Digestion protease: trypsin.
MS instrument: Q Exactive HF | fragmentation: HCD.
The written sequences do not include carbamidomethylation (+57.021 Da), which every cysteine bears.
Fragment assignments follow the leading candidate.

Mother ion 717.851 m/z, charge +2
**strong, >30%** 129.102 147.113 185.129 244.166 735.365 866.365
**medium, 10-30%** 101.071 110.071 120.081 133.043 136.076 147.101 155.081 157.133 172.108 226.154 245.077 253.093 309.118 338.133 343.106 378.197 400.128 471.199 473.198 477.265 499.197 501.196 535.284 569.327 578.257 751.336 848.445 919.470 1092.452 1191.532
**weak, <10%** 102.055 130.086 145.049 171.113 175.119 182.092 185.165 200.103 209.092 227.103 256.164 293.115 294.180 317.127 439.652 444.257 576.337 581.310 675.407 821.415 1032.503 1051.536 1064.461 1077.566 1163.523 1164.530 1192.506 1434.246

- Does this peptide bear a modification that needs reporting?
  Yes. To report: cyclisation to pyroglutamate on the N-terminus.

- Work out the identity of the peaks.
  y_1 +K (147.113), y_2 +P (244.166), y_5 +PEV (569.327), y_7 +HD (821.415), b_2 +[Gln->pyro-Glu]-QP (209.092), b_3 +E (338.133), b_4 +Y (501.196), b_6 +IH (751.336), b_7 +D (866.365), b_9 +PE (1092.452), b_10 +V (1191.532), y_1-H2O (129.102), y_1-NH3 (130.086), y_2-H2O (226.154), a_4 (473.198), a_9 (1064.461), immonium Q (101.071), immonium E (102.055), immonium H (110.071), immonium Y (136.076)

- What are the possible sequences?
  [Gln->pyro-Glu]-QPEYIHDPEVPK
Posterior probability: 0.99

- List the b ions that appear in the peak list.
  b2, b3, b4, b6, b7, b9 and b10.